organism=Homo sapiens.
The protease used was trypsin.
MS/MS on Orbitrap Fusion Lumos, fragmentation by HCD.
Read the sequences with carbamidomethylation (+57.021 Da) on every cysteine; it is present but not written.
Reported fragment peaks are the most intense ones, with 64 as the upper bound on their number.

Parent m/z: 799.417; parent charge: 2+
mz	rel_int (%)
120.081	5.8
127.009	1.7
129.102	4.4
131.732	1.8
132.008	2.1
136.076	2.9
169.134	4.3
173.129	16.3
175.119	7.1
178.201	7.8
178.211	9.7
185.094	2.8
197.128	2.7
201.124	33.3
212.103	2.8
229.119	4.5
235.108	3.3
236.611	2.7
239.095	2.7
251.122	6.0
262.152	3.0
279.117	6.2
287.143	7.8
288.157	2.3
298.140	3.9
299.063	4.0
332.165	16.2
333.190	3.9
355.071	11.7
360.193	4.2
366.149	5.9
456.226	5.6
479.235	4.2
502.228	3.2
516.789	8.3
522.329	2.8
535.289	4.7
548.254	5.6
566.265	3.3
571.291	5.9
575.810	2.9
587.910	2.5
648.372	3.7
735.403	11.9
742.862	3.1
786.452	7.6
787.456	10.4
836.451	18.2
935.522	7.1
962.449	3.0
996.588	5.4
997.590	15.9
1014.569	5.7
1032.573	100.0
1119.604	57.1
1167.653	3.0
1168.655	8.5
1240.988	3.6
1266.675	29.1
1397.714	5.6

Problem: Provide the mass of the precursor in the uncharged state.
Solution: Multiplying (m/z − 1.00728) by 2 gives a neutral mass of 1596.819 Da.

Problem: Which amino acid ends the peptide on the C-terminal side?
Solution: Arginine (R).

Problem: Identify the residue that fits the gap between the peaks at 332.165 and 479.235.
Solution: Taking the difference yields 147.070, in agreement with phenylalanine (F), residue mass 147.068.

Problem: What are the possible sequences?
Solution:
* SLMFSPVTSLTTASR, secure

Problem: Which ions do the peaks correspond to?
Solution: 1032.573 (y10), 1119.604 (y11), 201.124 (b2), 1266.675 (y12), 836.451 (y8), 173.129 (a2), 332.165 (b3), 735.403 (y7), 516.789 (y10++), 935.522 (y9), 175.119 (y1), 279.117 (int(MF)), 251.122 (int(MF-CO)), 366.149 (int(MFS)), 120.081 (F immonium), 1014.569 (y10-H2O), 1397.714 (y13), 548.254 (b5-H2O), 535.289 (y5), 169.134 (int(PV-CO)), 479.235 (b4), 333.190 (y3), 648.372 (y6), 235.108 (int(FS)), 566.265 (b5), 262.152 (y2), 185.094 (int(SP)), 197.128 (int(PV)), 288.157 (int(VTS))

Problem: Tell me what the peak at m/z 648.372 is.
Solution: It is y6 at m/z 648.372: the last 6 residues (LTTASR), charge 1+.

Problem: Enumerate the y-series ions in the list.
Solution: y1, y2, y3, y5, y6, y7, y8, y9, y10, y11, y12 and y13.